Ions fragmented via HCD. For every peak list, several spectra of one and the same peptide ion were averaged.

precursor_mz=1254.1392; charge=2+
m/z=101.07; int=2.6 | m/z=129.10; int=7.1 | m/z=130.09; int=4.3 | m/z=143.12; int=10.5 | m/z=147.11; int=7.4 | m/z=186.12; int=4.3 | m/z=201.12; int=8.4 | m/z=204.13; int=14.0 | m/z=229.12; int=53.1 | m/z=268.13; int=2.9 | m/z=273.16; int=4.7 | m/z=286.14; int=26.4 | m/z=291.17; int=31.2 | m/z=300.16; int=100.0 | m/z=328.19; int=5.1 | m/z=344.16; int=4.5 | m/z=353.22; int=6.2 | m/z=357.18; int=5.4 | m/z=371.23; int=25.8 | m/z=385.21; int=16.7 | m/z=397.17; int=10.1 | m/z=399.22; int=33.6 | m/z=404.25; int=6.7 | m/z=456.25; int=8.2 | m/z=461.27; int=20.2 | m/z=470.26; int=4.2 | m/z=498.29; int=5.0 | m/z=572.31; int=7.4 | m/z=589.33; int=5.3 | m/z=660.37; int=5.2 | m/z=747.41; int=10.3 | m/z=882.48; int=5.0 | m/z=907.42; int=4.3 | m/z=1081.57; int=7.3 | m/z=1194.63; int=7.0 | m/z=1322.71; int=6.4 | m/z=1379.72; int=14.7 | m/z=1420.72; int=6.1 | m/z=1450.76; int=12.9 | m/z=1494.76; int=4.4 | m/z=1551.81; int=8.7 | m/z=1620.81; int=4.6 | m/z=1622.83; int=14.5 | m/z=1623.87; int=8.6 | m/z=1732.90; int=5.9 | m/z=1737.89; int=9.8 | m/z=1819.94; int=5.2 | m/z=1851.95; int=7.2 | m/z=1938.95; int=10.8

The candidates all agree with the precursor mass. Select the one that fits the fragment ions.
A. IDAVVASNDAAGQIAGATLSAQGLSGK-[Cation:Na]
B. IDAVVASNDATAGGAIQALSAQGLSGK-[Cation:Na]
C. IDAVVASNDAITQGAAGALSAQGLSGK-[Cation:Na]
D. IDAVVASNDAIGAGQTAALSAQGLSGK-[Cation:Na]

Select B (IDAVVASNDATAGGAIQALSAQGLSGK-[Cation:Na]). In terms of matched b and y ions, the counts are 10 for A, 15 for B, 11 for C and 10 for D.

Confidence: 0.99
Assignments: imm(Q) at 101.07 | a_2 at 201.12 | b_2 at 229.12 | DAV internal at 286.14 | b_3 at 300.16 | SAQG internal at 344.16 | a_4 at 371.23 | DAVV internal at 385.21 | b_4 at 399.22 | b_5 at 498.29 | y_9 at 882.48 | y_11 at 1081.57 | y_12 at 1194.63 | y_14 at 1322.71 | y_15 at 1379.72 | y_16 at 1450.76 | y_17 at 1551.81 | y_18 at 1622.83 | y_19 at 1737.89 | y_20 at 1851.95 | y_21 at 1938.95